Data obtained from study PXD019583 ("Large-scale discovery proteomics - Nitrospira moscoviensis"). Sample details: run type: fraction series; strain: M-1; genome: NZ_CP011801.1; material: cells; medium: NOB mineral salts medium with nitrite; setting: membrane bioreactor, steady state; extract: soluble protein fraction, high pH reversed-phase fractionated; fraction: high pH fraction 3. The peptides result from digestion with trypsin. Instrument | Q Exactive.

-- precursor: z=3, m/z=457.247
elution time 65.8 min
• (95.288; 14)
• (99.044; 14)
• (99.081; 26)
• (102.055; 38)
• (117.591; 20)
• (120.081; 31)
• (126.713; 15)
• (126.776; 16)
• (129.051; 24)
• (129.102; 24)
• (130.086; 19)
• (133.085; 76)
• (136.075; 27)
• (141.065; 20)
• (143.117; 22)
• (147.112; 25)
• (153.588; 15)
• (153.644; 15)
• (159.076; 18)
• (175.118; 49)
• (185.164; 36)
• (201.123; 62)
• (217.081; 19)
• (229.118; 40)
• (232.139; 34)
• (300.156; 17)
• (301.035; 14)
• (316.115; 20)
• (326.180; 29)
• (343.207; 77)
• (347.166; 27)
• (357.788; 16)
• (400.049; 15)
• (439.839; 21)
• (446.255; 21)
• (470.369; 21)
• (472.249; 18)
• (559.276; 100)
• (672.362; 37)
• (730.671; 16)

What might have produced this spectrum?
#1 ADELGLVLSEPAR - 0.99

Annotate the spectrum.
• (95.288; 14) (unknown)
• (99.044; 14) (unknown)
• (99.081; 26) (unknown)
• (102.055; 38) (imm. E)
• (117.591; 20) (unknown)
• (120.081; 31) (unknown)
• (126.713; 15) (unknown)
• (126.776; 16) (unknown)
• (129.051; 24) (unknown)
• (129.102; 24) (unknown)
• (130.086; 19) (unknown)
• (133.085; 76) (unknown)
• (136.075; 27) (unknown)
• (141.065; 20) (unknown)
• (143.117; 22) (unknown)
• (147.112; 25) (unknown)
• (153.588; 15) (unknown)
• (153.644; 15) (unknown)
• (159.076; 18) (a2)
• (175.118; 49) (y1)
• (185.164; 36) (unknown)
• (201.123; 62) (unknown)
• (217.081; 19) (unknown)
• (229.118; 40) (unknown)
• (232.139; 34) (unknown)
• (300.156; 17) (int. ELG)
• (301.035; 14) (unknown)
• (316.115; 20) (b3)
• (326.180; 29) (y3-NH3)
• (343.207; 77) (y3)
• (347.166; 27) (unknown)
• (357.788; 16) (unknown)
• (400.049; 15) (unknown)
• (439.839; 21) (unknown)
• (446.255; 21) (unknown)
• (470.369; 21) (unknown)
• (472.249; 18) (y4)
• (559.276; 100) (y5)
• (672.362; 37) (y6)
• (730.671; 16) (unknown)

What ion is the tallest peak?
That peak, m/z 559.276, is y5: the last 5 residues (SEPAR), charge 1+.